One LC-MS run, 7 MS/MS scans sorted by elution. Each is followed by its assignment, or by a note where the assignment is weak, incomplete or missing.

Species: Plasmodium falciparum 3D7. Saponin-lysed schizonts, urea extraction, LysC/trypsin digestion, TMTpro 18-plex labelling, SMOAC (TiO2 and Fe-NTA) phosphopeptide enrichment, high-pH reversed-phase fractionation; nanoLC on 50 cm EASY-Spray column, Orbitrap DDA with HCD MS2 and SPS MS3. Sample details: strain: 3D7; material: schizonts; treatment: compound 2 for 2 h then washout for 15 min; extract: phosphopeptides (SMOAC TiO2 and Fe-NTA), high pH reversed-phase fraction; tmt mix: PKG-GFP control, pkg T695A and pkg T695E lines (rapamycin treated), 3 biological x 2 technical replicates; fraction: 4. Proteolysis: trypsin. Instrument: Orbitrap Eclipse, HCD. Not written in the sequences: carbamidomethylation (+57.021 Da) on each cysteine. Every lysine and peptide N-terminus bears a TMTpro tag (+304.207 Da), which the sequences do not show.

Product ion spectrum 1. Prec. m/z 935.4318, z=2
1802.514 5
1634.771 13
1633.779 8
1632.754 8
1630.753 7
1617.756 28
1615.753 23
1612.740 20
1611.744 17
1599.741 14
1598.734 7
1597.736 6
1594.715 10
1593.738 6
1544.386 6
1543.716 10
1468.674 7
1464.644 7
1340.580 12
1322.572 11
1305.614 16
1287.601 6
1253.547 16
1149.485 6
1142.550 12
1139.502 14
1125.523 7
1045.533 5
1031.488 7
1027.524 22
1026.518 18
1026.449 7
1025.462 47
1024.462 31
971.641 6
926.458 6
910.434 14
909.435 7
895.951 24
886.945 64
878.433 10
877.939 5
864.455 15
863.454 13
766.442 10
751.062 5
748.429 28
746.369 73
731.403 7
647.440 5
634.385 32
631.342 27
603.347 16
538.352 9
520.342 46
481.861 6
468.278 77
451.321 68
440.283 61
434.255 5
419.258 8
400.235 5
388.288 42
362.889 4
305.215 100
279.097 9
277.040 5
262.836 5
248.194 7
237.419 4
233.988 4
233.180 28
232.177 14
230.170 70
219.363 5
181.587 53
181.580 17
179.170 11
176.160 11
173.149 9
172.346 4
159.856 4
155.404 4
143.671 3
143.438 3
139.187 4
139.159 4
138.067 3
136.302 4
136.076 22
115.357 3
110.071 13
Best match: YYDYDNNS[+79.9663]K (very strong, 99%)
Mods: phosphorylation on S8; Error: +0.6 ppm; Cleavages seen: 6 of 8; Observed mass: 1868.849 Da; Residues the ladder does not order: N6-S8
Interpreted peaks: y1 +K (451.321); b1 +Y (468.278); b2 +Y (631.342); b3 +D (746.369); b4 +Y (909.435); b5 +D (1024.462); y2-H3PO4 (520.342); y3-H3PO4 (634.385); y4-H3PO4 (748.429); y5-H3PO4 (863.454); y6-H3PO4 (1026.518); a1 (440.283); a2 (603.347); imm(Y) (136.076); intact tag (305.215); y6-H3PO4 13C (1027.524)

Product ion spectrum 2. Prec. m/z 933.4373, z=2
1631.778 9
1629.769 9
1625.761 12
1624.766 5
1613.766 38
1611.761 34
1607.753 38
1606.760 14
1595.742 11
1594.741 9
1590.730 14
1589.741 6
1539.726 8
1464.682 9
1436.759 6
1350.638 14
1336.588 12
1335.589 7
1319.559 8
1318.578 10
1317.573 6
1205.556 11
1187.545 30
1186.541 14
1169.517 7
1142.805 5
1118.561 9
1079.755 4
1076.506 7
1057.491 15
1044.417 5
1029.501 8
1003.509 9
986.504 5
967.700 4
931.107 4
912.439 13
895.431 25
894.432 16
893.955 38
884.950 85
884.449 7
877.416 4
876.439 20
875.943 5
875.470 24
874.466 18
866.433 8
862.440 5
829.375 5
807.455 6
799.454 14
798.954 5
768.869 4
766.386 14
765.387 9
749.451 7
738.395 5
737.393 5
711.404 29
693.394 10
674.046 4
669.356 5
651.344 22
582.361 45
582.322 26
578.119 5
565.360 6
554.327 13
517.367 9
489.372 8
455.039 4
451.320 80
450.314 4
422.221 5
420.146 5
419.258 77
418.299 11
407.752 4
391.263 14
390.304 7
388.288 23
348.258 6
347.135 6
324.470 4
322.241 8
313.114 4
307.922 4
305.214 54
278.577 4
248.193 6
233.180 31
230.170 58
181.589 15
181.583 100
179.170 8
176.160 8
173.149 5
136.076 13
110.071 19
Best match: NYS[+79.9663]NEYEMK (very strong, 99%)
Mods: phosphorylation on S3; Error: +2.0 ppm; Cleavages seen: 7 of 8; Observed mass: 1864.860 Da; Residues the ladder does not order: S3-N4
Interpreted peaks: y1 +K (451.320); y2 +M (582.361); y3 +E (711.404); y4 +Y (874.466); y5 +E (1003.509); b1 +N (419.258); b2 +Y (582.322); y3-H2O (693.394); b3-H3PO4 (651.344); b4-H3PO4 (765.387); b5-H3PO4 (894.432); b6-H3PO4 (1057.491); b7-H3PO4 (1186.541); b8-H3PO4 (1317.573); a1 (391.263); a2 (554.327); precursor-H3PO4++ (884.449); imm(Y) (136.076); intact tag (305.214)

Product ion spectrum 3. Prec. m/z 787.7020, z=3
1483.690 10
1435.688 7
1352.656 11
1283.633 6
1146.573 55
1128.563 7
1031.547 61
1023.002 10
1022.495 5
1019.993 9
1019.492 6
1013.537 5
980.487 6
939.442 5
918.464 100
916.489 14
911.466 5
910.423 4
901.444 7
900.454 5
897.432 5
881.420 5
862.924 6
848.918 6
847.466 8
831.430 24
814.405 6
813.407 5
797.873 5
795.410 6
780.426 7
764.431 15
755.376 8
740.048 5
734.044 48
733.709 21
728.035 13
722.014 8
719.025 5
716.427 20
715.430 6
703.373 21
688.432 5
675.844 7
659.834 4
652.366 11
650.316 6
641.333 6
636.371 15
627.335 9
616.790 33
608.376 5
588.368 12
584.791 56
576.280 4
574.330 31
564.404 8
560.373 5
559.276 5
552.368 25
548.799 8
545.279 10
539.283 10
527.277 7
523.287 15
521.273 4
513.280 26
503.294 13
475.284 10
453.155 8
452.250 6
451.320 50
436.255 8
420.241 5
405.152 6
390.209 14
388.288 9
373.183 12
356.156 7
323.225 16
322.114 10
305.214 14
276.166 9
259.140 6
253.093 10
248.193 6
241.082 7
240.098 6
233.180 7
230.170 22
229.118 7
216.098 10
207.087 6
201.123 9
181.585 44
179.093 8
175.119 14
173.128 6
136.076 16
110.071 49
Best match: MSLQM[+15.9949]S[+79.9663]HDISQEALNTR (weak, 50%); else M[+15.9949]SLQMS[+79.9663]HDISQEALNTR (weak, 45%)
Positional isomers that this scan does not fully resolve.
Observed mass: 2360.084 Da
Interpreted peaks for the first candidate: y1 +R (175.119); y2 +T (276.166); y3 +N (390.209); y4 +L (503.294); y5 +A (574.330); y6 +E (703.373); y7 +Q (831.430); y8 +S (918.464); y9 +I (1031.547); y10 +D (1146.573); y11 +H (1283.633); b1 +M (436.255); b2 +S (523.287); b3 +L (636.371); b4 +Q (764.431); b5 +M[+15.9949] (911.466); y2-NH3 (259.140); y3-NH3 (373.183); y7-NH3 (814.405); y8-H2O (900.454); y8-NH3 (901.444); y9-H2O (1013.537); y10-H2O (1128.563); y12-H3PO4 (1352.656); b5-CH4SO (847.466); b6-H3PO4 (980.487); b7-H3PO4++ (559.276); b8-H3PO4++ (616.790); a3 (608.376); internal SL-CO (173.128); internal SL (201.123); internal SQ (216.098); internal DI (229.118); internal HD (253.093); imm(H) (110.071); intact tag (305.214)

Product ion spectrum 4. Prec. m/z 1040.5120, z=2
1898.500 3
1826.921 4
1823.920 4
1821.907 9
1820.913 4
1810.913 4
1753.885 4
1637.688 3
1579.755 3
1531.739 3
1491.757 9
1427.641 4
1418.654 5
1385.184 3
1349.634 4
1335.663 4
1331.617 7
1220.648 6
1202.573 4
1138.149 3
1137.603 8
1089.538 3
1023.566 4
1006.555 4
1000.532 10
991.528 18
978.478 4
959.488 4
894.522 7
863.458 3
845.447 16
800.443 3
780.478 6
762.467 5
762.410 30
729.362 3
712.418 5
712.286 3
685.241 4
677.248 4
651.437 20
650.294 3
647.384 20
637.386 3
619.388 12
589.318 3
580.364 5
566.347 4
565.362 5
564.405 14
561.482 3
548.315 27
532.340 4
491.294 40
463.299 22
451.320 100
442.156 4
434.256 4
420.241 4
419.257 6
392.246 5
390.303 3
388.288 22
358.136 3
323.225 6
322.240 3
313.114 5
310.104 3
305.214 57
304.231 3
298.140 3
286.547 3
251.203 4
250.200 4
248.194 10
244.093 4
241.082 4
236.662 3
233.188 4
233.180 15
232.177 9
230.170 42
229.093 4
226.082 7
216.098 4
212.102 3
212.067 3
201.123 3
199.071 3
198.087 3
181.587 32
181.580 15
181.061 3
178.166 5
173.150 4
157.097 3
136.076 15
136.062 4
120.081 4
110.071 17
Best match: WGVDT[+79.9663]NENESIK (very strong, 99%)
Mods: phosphorylation on T5; Error: -3.7 ppm; Cleavages seen: 11 of 11; Observed mass: 2079.009 Da; Residues the ladder does not order: none
Interpreted peaks: y1 +K (451.320); y2 +I (564.405); y3 +S (651.437); y4 +E (780.478); y5 +N (894.522); y6 +E (1023.566); y7 +N (1137.603); b1 +W (491.294); b2 +G (548.315); b3 +V (647.384); b4 +D (762.410); y4-H2O (762.467); y8-H3PO4 (1220.648); y9-H3PO4 (1335.663); y11-H3PO4 (1491.757); b5-H3PO4 (845.447); b6-H3PO4 (959.488); b8-H3PO4 (1202.573); b9-H3PO4 (1331.617); b10-H3PO4 (1418.654); b11-H3PO4 (1531.739); a1 (463.299); a3 (619.388); precursor-H3PO4++ (991.528); internal GV (157.097); internal SI (201.123); internal NE-CO (216.098); internal NE-H2O (226.082); internal NE (244.093); internal NEN (358.136); intact tag (305.214)

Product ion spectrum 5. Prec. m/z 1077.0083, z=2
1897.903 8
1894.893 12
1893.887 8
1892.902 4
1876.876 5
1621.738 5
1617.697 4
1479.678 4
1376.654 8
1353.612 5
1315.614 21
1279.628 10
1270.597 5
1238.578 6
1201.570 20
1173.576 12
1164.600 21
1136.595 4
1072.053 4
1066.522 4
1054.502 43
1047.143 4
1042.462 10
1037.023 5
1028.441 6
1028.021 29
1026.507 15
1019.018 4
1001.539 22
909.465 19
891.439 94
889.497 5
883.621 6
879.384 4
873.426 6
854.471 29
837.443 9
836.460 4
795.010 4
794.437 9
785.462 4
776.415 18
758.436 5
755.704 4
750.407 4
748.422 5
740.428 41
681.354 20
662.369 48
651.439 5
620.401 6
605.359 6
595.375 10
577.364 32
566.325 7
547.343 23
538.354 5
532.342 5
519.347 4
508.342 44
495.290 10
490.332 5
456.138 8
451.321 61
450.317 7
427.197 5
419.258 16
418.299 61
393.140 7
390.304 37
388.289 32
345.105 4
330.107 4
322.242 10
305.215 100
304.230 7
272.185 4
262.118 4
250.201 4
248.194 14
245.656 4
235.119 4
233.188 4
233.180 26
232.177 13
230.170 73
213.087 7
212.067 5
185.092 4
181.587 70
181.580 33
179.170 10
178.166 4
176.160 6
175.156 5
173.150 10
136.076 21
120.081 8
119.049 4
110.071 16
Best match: LEDNDYFNYS[+79.9663]GK (very strong, 99%)
Mods: phosphorylation on S10; Error: +0.4 ppm; Cleavages seen: 10 of 11; Observed mass: 2152.002 Da; Residues the ladder does not order: Y9-S10
Interpreted peaks: y1 +K (451.321); y2 +G (508.342); b1 +L (418.299); b2 +E (547.343); b3 +D (662.369); b4 +N (776.415); b5 +D (891.439); b6 +Y (1054.502); b7 +F (1201.570); b8 +N (1315.614); y2-H2O (490.332); y3-H3PO4 (577.364); y4-H3PO4 (740.428); y5-H3PO4 (854.471); y6-H3PO4 (1001.539); y7-H3PO4 (1164.600); y8-H3PO4 (1279.628); b5-H2O (873.426); a1 (390.304); a2 (519.347); a4 (748.422); a6 (1026.507); a7 (1173.576); precursor-H3PO4++ (1028.021); internal FN (262.118); internal DND (345.105); internal NDY (393.140); imm(F) (120.081); imm(Y) (136.076); intact tag (305.215)

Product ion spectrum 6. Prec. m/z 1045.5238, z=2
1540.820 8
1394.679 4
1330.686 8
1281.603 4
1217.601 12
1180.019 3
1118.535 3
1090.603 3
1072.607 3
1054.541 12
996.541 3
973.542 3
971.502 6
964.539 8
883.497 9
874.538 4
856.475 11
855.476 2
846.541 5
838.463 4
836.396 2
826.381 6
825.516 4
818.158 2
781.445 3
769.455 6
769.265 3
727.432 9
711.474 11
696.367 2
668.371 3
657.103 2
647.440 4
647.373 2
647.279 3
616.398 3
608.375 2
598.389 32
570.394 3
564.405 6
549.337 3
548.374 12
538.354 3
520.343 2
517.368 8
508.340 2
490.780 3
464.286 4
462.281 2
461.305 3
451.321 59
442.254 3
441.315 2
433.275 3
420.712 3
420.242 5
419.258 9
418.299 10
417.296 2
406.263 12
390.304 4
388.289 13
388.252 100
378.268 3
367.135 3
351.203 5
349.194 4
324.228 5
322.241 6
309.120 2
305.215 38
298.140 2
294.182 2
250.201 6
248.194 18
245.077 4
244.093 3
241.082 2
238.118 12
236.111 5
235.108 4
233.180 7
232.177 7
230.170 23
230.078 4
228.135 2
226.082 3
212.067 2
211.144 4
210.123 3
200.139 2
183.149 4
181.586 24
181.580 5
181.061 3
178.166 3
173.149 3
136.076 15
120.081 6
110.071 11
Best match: T[+79.9663]PILYM[+15.9949]DEEFK (very strong, 99%)
Mods: phosphorylation on T1 and oxidation on M6; Error: -0.5 ppm; Cleavages seen: 8 of 10; Observed mass: 2089.033 Da; Residues the ladder does not order: T1-I3
Interpreted peaks: y1 +K (451.321); y2 +F (598.389); y3 +E (727.432); y4 +E (856.475); y5 +D (971.502); y6 +M[+15.9949] (1118.535); y7 +Y (1281.603); y8 +L (1394.679); b3 +T[+79.9663]PI (696.367); y4-H2O (838.463); y6-CH4SO (1054.541); y7-CH4SO (1217.601); y8-CH4SO (1330.686); y10-CH4SO (1540.820); b4-H3PO4 (711.474); b5-H3PO4 (874.538); a3 (668.371); precursor-H3PO4++ (996.541); internal PIL (324.228); imm(F) (120.081); imm(Y) (136.076); intact tag (305.215)

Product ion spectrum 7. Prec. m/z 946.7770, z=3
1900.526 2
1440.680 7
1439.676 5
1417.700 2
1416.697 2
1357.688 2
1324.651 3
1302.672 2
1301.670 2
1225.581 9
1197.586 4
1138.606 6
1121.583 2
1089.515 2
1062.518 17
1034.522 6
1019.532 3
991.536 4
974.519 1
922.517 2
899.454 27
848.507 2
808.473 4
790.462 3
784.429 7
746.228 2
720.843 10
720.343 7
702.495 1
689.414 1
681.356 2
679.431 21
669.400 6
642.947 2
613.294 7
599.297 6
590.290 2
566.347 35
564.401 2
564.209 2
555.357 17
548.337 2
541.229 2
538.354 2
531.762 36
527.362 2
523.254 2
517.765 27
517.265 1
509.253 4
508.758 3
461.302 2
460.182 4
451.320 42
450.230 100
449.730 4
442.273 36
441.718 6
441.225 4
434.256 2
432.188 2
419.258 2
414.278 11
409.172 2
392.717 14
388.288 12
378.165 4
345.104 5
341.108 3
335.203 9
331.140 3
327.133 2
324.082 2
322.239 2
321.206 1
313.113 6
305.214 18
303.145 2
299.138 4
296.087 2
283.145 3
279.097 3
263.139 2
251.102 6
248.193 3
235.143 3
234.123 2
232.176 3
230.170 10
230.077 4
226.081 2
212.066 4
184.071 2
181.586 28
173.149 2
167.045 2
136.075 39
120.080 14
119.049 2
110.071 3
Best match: HINDDYYVDYFS[+79.9663]NELDK (very strong, 99%)
Mods: phosphorylation on S12; Error: +0.3 ppm; Cleavages seen: 15 of 16; Observed mass: 2837.309 Da; Residues the ladder does not order: Y10-F11
Interpreted peaks: y1 +K (451.320); y2 +D (566.347); y3 +L (679.431); y4 +E (808.473); y5 +N (922.517); y6 +S[+79.9663] (1089.515); b1 +H (442.273); b2 +I (555.357); b3 +N (669.400); b3++ (335.203); b4 +D (784.429); b4++ (392.717); b5 +D (899.454); b5++ (450.230); b6 +Y (1062.518); b6++ (531.762); b7 +Y (1225.581); b7++ (613.294); b8 +V (1324.651); b9 +D (1439.676); b9++ (720.343); y2-H2O (548.337); y4-H2O (790.462); y6-H3PO4 (991.536); y7-H3PO4 (1138.606); y8-H3PO4 (1301.670); y9-H3PO4 (1416.697); b5-H2O++ (441.225); b5-NH3++ (441.718); b6-NH3++ (523.254); a1 (414.278); a2 (527.362); a6 (1034.522); a7 (1197.586); internal ND (230.077); internal YV-CO (235.143); internal DY-CO (251.102); internal YV (263.139); internal DY (279.097); internal YY-CO (299.138); internal YY (327.133); internal NDD (345.104); internal YVD (378.165); internal DYYV (541.229); imm(H) (110.071); imm(F) (120.080); imm(Y) (136.075); intact tag (305.214); b9++ 13C (720.843); y8-H3PO4 13C (1302.672); y9-H3PO4 13C (1417.700); b9 13C (1440.680)